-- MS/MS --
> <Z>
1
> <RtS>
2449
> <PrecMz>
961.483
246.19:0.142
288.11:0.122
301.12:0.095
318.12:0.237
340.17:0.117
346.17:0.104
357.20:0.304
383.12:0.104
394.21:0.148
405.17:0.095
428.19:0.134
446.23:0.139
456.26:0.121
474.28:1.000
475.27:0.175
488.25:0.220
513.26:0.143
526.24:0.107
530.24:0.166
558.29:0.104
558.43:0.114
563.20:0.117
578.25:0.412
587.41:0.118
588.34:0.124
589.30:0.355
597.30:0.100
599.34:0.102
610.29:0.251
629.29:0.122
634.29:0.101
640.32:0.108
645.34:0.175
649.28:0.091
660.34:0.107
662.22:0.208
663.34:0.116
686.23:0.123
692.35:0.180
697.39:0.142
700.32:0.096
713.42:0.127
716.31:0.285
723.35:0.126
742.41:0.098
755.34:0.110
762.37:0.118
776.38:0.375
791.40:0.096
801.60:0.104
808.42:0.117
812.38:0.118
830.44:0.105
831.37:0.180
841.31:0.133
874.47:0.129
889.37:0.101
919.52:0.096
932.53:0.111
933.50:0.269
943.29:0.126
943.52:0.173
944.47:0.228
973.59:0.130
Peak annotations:
| m/z | ion |
|---|---|
| 246.19 | y2 |
| 474.28 | y4 |
| 589.30 | y5 |
| 660.34 | y6 |
| 791.40 | y7 |
| 716.31 | b7 |
| 456.26 | y4-H2O |
| 943.52 | p-H2O |
| 944.47 | p-NH3 |
| 318.12 | internal-MAD |
| 357.20 | internal-PMK |
Candidate peptides: {"GLMADPMKV": "99%"}
Modified residues: none | Calculated mass: 960.4773 Da | Matched intensity: 29% | Bonds covered: 5 of 8 | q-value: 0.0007 | Taxon: Homo sapiens | Precursor neutral mass: 960.476 Da

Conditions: Taxonomy: Homo sapiens. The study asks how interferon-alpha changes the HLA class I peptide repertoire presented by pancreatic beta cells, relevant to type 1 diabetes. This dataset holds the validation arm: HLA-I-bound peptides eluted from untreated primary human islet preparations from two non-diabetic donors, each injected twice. Sample details: material: pancreatic islets; clinical group: non-diabetic donor; treatment: none (untreated); extract: HLA class I-bound peptides (W6/32 immunoprecipitation). No protease step here; the peptides were measured undigested. Spectrometer: timsTOF SCP.